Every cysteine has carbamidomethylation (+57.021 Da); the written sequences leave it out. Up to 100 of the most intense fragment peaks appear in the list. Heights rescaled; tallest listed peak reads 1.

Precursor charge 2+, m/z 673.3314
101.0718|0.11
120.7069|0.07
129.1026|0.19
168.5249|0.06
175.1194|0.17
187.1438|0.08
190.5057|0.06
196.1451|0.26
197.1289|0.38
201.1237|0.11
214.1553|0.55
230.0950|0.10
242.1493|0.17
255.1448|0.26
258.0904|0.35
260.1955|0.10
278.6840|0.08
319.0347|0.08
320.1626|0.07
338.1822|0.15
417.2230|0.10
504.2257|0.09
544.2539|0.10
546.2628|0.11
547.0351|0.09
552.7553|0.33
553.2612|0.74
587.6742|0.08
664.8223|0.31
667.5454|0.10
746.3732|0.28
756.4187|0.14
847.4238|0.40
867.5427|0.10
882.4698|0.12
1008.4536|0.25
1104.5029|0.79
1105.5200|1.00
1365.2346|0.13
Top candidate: QLPCTSLEANGR - 99%
Molecular formula: C54H92N18O20S
Matched intensity: 47%
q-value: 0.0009
Protein: AT28824p (Pgm2a, Q86NU8)
Taxon: Drosophila melanogaster
Neutral mass: 1344.648 Da
Order not fixed by the main ion series: Q1-L2, S6-L7, A9-G11
Ions assigned:
y1: 175.1194
y4: 417.2230
y5: 546.2628
y7: 746.3732
y8: 847.4238
y9++: 504.2257
y10: 1104.5029
y10++: 552.7553
b2: 242.1493
y10-NH3++: 544.2539
a1: 101.0718
a2: 214.1553
parent-NH3++: 664.8223
int(SL): 201.1237
int(PC-CO): 230.0950
int(PC): 258.0904

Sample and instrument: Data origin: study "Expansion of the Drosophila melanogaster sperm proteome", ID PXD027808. Species sampled: Drosophila melanogaster. The sample: strain: w1118; material: sperm from seminal vesicles; time: 7 days old; medium: cornmeal medium. Protease used: trypsin. Source instrument: Q Exactive.